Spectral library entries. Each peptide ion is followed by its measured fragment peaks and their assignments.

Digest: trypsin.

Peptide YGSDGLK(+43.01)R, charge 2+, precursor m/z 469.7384
```
127.087,3
129.102,3
131.082,8
136.076,100 (immonium Y)
148.076,7
157.061,2
158.093,3 (y(1)-NH3)
159.076,13
161.002,10
171.077,3
175.119,28 (y(1))
182.045,3
186.088,2
193.097,22 (a(2))
198.088,3
203.067,2 (int(SD))
216.098,16
221.092,16 (b(2))
236.984,4
240.171,2
243.110,3
252.146,2
259.141,2
287.137,2
297.869,10
312.178,12
312.963,3
326.698,2
329.191,4 (y(2)-NH3)
346.222,2 (y(2))
362.218,2
366.705,2
384.148,4
390.729,2
410.727,2
419.237,3
425.261,19
435.244,2
448.236,2
453.763,2
473.319,11
489.299,3
497.240,2
499.298,6 (y(4)-NH3)
516.327,12 (y(4))
538.347,9
588.346,4
593.833,5
614.331,3 (y(5)-NH3)
631.351,4 (y(5))
635.364,3
652.389,11
675.375,10
701.358,5 (y(6)-NH3)
714.389,3
718.382,5 (y(6))
723.430,4
732.400,20
740.377,2
757.400,2 (y(7)-H2O)
758.382,9 (y(7)-NH3)
775.407,10 (y(7))
780.448,10
837.468,9
```
Chance of being right: 90%